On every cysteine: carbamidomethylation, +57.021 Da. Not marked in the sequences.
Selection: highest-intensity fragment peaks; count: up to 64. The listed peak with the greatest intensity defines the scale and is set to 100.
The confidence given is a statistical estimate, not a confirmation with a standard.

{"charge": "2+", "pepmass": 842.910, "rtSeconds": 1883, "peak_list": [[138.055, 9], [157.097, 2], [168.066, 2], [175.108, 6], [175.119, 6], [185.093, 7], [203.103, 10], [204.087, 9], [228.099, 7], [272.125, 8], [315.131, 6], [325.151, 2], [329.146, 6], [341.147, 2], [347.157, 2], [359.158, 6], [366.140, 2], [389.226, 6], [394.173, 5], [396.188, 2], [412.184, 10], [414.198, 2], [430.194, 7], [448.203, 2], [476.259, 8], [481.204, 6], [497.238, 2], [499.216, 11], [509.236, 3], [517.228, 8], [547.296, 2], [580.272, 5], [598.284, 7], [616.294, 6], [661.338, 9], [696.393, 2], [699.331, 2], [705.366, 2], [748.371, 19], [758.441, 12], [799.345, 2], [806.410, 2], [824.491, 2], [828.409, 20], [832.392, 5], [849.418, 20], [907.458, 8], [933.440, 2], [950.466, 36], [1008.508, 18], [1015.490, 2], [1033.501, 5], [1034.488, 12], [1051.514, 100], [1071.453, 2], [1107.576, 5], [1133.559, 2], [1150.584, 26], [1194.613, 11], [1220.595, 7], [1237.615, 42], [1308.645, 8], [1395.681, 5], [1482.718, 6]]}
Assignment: TTSSASVTTTSNASGR[+0.9840]R (prob. 95%)
Source protein: Keratin, type I cytoskeletal 13 (KRT13, P13646)
Residues: 435-451
Order not shown by the fragments: G15-R16
Assigned peaks:
- 175.12: y1
- 389.23: y3
- 476.26: y4
- 547.30: y5
- 661.34: y6
- 748.37: y7
- 849.42: y8
- 950.47: y9
- 1051.51: y10
- 1150.58: y11
- 1237.62: y12
- 1308.65: y13
- 1395.68: y14
- 1482.72: y15
- 203.10: b2
- 448.20: b5
- 832.39: y8-NH3
- 933.44: y9-NH3
- 1033.50: y10-H2O
- 1034.49: y10-NH3
- 1133.56: y11-NH3
- 1220.60: y12-NH3
- 185.09: b2-H2O
- 272.13: b3-H2O
- 359.16: b4-H2O
- 430.19: b5-H2O
- 517.23: b6-H2O
- 616.29: b7-H2O
- 175.11: a2
- 347.16: internal TSSA

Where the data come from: The sample was obtained from Homo sapiens. The study compares the metaproteome (human and bacterial proteins) of chewing-stimulated saliva from patients with periodontitis, patients with dental caries and orally healthy individuals, with 10 subjects per group. Each saliva sample was analysed once by shotgun proteomics. Sample details: material: stimulated saliva; extract: LysC and trypsin digest; method: nano-LC C18 reversed phase, Q Exactive HF, top12 DDA HCD. How were the ions fragmented? By HCD.